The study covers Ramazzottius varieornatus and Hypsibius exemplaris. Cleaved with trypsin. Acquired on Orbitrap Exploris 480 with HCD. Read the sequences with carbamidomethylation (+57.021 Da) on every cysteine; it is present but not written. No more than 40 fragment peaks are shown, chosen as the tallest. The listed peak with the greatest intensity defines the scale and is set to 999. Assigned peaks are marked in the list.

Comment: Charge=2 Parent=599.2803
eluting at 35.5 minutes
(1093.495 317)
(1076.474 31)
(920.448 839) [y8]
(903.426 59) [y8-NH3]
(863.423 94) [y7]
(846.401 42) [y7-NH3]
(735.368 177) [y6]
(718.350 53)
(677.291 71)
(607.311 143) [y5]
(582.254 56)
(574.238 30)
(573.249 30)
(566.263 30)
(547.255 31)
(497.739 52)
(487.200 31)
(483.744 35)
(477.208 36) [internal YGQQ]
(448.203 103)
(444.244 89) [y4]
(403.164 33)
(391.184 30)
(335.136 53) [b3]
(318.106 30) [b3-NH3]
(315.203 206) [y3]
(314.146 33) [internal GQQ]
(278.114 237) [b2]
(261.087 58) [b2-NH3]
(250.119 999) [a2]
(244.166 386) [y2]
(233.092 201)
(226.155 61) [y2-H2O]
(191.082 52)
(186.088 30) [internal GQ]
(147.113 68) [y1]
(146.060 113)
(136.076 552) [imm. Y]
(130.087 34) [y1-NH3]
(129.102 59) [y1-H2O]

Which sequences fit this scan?
NYGQQYEAPK 0.99